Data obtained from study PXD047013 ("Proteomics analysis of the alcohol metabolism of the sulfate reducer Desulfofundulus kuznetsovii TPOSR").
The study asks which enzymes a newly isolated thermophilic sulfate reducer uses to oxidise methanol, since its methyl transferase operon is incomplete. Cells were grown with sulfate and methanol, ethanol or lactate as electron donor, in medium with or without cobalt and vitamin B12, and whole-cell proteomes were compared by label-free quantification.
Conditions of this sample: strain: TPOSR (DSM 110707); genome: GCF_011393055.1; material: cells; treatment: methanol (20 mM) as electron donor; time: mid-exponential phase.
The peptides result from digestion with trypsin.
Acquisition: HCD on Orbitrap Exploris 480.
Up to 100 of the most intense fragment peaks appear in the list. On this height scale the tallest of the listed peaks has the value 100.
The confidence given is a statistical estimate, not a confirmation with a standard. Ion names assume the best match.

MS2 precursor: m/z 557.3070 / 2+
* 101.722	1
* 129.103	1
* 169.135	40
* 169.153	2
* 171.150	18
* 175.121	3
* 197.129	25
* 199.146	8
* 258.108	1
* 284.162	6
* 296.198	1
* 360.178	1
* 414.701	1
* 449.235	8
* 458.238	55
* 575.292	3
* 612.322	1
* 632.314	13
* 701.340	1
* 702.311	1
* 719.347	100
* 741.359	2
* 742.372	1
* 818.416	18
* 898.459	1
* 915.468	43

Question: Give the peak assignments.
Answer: 175.121 y(1)+ | 575.292 y(5)+ | 632.314 y(6)+ | 719.347 y(7)+ | 360.178 y(7)++ | 818.416 y(8)+ | 915.468 y(9)+ | 458.238 y(9)++ | 199.146 b(2)+ | 296.198 b(3)+ | 701.340 y(7)-H2O+ | 449.235 y(9)-H2O++ | 171.150 a(2)+ | 169.135 internal VP-CO | 197.129 internal VP | 284.162 internal PVS

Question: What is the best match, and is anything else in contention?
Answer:
1. VVPVSGGNTQR	very strong

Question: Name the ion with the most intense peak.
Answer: mz=719.347; ion=y(7)+; description=the last 7 residues (SGGNTQR), charge 1+

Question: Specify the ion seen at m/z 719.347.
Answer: The ion at m/z 719.347 is y(7)+, corresponding to the last 7 residues (SGGNTQR), charge 1+.